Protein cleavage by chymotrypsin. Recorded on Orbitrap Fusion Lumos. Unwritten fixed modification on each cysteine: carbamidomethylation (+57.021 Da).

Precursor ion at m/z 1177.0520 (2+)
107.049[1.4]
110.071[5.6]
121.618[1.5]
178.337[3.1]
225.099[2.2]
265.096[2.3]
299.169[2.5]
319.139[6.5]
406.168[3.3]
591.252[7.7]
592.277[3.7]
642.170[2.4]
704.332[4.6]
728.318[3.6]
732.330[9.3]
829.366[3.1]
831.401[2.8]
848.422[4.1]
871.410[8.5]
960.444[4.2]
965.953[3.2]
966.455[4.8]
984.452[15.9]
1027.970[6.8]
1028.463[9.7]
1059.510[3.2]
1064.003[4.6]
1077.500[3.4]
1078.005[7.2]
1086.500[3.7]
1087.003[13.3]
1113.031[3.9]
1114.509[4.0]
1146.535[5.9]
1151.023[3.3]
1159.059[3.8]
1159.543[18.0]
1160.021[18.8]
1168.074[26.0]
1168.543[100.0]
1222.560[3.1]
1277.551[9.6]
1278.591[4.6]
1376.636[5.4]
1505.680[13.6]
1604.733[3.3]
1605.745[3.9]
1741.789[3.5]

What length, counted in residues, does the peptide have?
20 residues in total.

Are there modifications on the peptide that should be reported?
Nope.

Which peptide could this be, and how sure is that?
QGLSPEHVEVYERTHGQSHY
Probability correct: 0.99

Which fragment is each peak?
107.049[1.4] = none
110.071[5.6] = imm H
121.618[1.5] = none
178.337[3.1] = none
225.099[2.2] = internal SH
265.096[2.3] = none
299.169[2.5] = b3
319.139[6.5] = y2
406.168[3.3] = y3
591.252[7.7] = y5
592.277[3.7] = none
642.170[2.4] = none
704.332[4.6] = none
728.318[3.6] = y6
732.330[9.3] = b7-NH3
829.366[3.1] = y7
831.401[2.8] = b8-NH3
848.422[4.1] = b8
871.410[8.5] = y14++
960.444[4.2] = b9-NH3
965.953[3.2] = b17-NH3++
966.455[4.8] = b17-NH3++ isotope
984.452[15.9] = y16++
1027.970[6.8] = y17++
1028.463[9.7] = y17++ isotope
1059.510[3.2] = b10-NH3
1064.003[4.6] = none
1077.500[3.4] = b19-H2O++
1078.005[7.2] = b19-NH3++
1086.500[3.7] = b19++
1087.003[13.3] = none
1113.031[3.9] = y19++
1114.509[4.0] = y9
1146.535[5.9] = none
1151.023[3.3] = none
1159.059[3.8] = none
1159.543[18.0] = none
1160.021[18.8] = none
1168.074[26.0] = none
1168.543[100.0] = precursor-NH3++
1222.560[3.1] = b11-NH3
1277.551[9.6] = y10
1278.591[4.6] = none
1376.636[5.4] = y11
1505.680[13.6] = y12
1604.733[3.3] = y13
1605.745[3.9] = y13 isotope
1741.789[3.5] = y14